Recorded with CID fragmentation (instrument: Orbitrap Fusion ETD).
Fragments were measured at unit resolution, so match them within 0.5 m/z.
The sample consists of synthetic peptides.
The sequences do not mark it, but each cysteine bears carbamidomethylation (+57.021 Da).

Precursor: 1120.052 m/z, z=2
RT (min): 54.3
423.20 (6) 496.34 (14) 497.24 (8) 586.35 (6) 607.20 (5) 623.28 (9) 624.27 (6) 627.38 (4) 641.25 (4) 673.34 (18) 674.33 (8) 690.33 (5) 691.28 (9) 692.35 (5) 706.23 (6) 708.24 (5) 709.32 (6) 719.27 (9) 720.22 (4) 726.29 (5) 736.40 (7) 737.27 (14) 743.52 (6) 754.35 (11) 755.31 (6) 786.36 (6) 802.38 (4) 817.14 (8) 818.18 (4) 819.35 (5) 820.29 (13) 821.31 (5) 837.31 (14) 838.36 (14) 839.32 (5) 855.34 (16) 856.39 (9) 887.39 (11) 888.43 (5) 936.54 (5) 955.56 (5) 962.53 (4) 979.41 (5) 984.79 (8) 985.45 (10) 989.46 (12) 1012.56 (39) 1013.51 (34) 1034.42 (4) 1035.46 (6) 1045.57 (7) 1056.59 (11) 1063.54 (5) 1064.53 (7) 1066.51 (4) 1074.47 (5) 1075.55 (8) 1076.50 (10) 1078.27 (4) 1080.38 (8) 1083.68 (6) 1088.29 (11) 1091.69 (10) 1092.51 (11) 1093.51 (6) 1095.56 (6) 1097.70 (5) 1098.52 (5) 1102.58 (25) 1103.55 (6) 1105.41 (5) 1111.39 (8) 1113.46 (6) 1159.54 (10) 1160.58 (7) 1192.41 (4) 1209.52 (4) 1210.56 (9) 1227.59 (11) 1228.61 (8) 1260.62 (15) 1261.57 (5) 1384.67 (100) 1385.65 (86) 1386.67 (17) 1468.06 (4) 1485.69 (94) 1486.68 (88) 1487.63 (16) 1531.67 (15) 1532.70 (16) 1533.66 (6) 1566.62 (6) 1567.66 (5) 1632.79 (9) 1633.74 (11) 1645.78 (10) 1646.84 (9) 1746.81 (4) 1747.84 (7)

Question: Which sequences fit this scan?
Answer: LSEYNFPQFPETLSYLYK, probability 99%

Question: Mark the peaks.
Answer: 423.20 = y3, 586.35 = y4, 673.34 = y5, 786.36 = y6, 887.39 = y7, 1113.46 = y9, 1260.62 = y10, 1485.69 = y12, 743.52 = y12²⁺, 1632.79 = y13, 817.14 = y13²⁺, 1746.81 = y14, 955.56 = y15²⁺, 1063.54 = y17²⁺, 607.20 = b5, 754.35 = b6, 979.41 = b8, 1566.62 = b13, 1095.56 = y9-H2O, 736.40 = b6-H2O, 737.27 = b6-NH3, 962.53 = b8-NH3, 726.29 = a6, 1098.52 = a9, 674.33 = y5 13C, 755.31 = b6 13C, 888.43 = y7 13C, 1261.57 = y10 13C, 1486.68 = y12 13C, 1567.66 = b13 13C, 1633.74 = y13 13C

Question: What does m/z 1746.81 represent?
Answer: m/z 1746.81 = y14; the last 14 residues (NFPQFPETLSYLYK), charge 1+.